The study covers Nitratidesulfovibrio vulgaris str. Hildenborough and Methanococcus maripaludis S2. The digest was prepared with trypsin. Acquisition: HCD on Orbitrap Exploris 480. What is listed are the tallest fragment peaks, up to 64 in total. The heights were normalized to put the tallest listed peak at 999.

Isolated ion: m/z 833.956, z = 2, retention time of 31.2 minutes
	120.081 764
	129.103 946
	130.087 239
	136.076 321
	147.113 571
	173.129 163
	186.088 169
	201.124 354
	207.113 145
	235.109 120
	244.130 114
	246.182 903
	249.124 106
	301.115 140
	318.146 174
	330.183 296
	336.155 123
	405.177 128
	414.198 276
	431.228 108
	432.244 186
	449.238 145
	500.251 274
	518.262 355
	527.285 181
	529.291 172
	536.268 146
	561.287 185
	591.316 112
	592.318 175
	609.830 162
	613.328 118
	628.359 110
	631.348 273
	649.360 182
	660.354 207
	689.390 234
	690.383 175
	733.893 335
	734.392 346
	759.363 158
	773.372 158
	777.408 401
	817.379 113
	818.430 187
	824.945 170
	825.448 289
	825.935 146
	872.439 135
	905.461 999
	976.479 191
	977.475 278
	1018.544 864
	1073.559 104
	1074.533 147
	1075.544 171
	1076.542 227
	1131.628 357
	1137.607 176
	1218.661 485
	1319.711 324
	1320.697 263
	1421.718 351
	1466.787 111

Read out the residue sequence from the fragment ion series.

The precursor has m/z 833.956 and charge 2+, which gives a neutral mass of 1665.897 Da.

We read the y series from the C-terminus, starting from water plus a proton (19.018):
y1 147.113: +128.095 = K
y2 246.182: +99.069 = V
y(n) 432.244: +186.062 = tentatively W, or A + D, or E + G, order unknown
y(n) 561.287: +129.043 = E
y(n) 689.390: +128.103 = K
y(n) 818.430: +129.040 = E
y(n) 905.461: +87.031 = S
y(n) 1018.544: +113.083 = L/I
y(n) 1131.628: +113.084 = L/I
y(n) 1218.661: +87.033 = S
y(n) 1319.711: +101.050 = T
y(n) 1466.787: +147.076 = F
Difference between MH+ and the last y ion: 200.12 = tentatively L/I + S, or T + V, order unknown

b ions, from the N-terminus, starting at a proton (1.007):
b2 201.124: +200.117 = tentatively L/I + S, or T + V, order unknown
b4 449.238: +248.114 = tentatively F + T, order unknown
b5 536.268: +87.030 = S
b6 649.360: +113.092 = L/I
b(n) 1421.718: +772.358 = residues not identified by this step
Difference between MH+ less water and the last b ion: 227.18 = tentatively K + V, order unknown

Together the steps give <200.117>FTSLLSEKE<186.062>VK, with each open stretch written as its mass. L is written for L/I.

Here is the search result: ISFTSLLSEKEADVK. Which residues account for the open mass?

IS accounts for the 200.117 gap (calc. 200.116).
AD accounts for the 186.062 gap (calc. 186.064).
Peptide mass: 1665.883 Da (calculated).

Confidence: firm
Annotation:
ion	m/z
y1	147.113
y2	246.182
y4	432.244
y5	561.287
y6	689.390
y7	818.430
y8	905.461
y9	1018.544
y10	1131.628
y11	1218.661
y11^2	609.830
y12	1319.711
y12^2	660.354
y13	1466.787
y13^2	733.893
y14^2	777.408
b2	201.124
b4	449.238
b5	536.268
b6	649.360
b13	1421.718
y1-18	129.103
y1-17	130.087
b3-18	330.183
b4-18	431.228
b5-18	518.262
b6-18	631.348
a2	173.129
precursor-18^2	824.945
internal-SF-28	207.113
internal-SF	235.109
internal-FT	249.124
internal-SFT-18	318.146
internal-SFT	336.155
F immonium	120.081
y13^2 iso1	734.392
precursor-18^2 iso1	825.448